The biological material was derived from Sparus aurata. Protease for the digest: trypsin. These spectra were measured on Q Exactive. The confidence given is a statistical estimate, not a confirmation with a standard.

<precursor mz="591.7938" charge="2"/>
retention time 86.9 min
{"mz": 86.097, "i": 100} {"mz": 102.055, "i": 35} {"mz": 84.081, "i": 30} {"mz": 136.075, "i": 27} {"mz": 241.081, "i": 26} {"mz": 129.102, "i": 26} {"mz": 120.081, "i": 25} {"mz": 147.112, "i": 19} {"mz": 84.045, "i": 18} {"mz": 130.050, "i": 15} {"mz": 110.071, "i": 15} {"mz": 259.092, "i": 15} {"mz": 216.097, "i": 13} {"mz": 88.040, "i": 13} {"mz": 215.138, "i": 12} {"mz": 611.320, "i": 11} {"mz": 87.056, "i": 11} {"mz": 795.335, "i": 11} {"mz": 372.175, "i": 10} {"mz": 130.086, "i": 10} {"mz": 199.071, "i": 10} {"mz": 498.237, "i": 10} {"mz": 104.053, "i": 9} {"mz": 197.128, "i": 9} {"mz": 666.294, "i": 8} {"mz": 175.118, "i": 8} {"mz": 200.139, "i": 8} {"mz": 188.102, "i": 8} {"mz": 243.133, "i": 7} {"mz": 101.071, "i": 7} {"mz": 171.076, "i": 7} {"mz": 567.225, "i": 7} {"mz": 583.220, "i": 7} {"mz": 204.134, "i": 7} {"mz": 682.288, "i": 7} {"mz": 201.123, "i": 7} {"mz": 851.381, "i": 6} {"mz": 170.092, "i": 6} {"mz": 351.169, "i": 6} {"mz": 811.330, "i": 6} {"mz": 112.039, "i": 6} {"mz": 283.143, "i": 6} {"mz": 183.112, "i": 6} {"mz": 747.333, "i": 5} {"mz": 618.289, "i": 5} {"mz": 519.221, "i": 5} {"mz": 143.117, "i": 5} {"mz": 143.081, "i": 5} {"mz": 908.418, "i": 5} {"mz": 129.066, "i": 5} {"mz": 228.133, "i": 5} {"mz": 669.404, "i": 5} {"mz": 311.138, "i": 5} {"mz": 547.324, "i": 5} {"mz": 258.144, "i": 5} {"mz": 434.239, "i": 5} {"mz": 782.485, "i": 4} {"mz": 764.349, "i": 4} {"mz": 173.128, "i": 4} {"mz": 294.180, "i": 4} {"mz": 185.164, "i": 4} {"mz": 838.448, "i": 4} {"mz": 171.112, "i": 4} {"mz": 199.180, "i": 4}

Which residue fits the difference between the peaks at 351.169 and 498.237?
A residue mass of 147.068, that of phenylalanine (F), matches the observed gap of 147.068.

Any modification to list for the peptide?
Yes, it carries oxidation on M8.

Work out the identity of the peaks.
147.112,y1
204.134,y2
351.169,y3
498.237,y4
611.320,y5
838.448,y7
216.097,b2
129.102,y1-H2O
130.086,y1-NH3
434.239,y4-CH4SO
547.324,y5-CH4SO
199.071,b2-NH3
87.056,a1
188.102,a2
84.045,Imm-E-H2O
84.081,Imm-K-NH3
86.097,Imm-L/I
102.055,Imm-E
104.053,Imm-M
120.081,Imm-F

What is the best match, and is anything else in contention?
NTENILFM[+15.9949]GK
Match confidence: high, 99%
Other contenders: none

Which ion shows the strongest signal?
Peak m/z 86.097 -> Imm-L/I: the immonium ion of leucine or isoleucine.